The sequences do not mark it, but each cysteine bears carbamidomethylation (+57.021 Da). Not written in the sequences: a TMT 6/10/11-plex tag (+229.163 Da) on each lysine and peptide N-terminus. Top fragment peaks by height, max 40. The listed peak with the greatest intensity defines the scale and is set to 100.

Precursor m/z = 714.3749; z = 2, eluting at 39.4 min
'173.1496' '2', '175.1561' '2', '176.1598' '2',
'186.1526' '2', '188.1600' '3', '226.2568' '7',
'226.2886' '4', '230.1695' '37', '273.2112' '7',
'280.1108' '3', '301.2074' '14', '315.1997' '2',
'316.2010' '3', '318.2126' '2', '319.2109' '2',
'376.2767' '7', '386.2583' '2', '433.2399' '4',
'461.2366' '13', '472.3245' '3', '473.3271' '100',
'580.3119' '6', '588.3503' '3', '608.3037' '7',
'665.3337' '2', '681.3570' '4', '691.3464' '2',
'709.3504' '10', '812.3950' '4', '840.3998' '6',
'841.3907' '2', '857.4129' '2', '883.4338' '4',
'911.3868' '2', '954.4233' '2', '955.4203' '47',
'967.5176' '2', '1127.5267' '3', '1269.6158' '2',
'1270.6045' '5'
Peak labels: 376.28 -> y_1, 473.33 -> y_2, 588.35 -> y_3, 967.52 -> y_6, 1127.53 -> y_7, 301.21 -> b_1, 461.24 -> b_2, 608.30 -> b_3, 709.35 -> b_4, 840.40 -> b_5, 955.42 -> b_6, 691.35 -> b_4-H2O, 273.21 -> a_1, 433.24 -> a_2, 580.31 -> a_3, 681.36 -> a_4, 812.40 -> a_5, 230.17 -> cleaved tag
Peptide: ACFTMDPK
How sure: near certain
Mods: only the fixed ones
Monoisotopic mass: 1426.7354 Da
Mass error: -0.1 ppm
Cleavages seen: 7 of 7
Organism: Homo sapiens
Precursor neutral mass: 1426.735 Da
Order not shown by the fragments: none

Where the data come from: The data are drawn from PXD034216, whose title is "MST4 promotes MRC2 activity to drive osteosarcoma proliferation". Sampled organism(s): Homo sapiens. Sample conditions: strain: SaOS-2; material: osteosarcoma cells; tmt mix: MST4 overexpression and empty vector control, three replicates each. The proteins underwent trypsin digestion. Spectra were recorded on Orbitrap Fusion using HCD fragmentation.